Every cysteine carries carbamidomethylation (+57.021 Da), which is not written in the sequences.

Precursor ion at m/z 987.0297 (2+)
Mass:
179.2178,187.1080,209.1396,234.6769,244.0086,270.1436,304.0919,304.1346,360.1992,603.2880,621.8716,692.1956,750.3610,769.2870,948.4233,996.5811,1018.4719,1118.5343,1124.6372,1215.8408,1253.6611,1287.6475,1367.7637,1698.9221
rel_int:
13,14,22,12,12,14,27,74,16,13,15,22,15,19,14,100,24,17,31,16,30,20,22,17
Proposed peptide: FVSCLLEQPEVLVVGAGR (prob. 60%); else something else (prob. 40%)
Assignments:
mz,ion
360.1992,y4
996.5811,y10
1124.6372,y11
1253.6611,y12

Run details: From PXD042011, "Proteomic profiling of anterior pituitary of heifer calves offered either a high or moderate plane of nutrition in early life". Sample origin: Bos taurus. Sample details: material: anterior pituitary; time: 21 weeks of age. Proteins were digested with trypsin. Acquisition details: instrument Q Exactive HF, fragmentation HCD.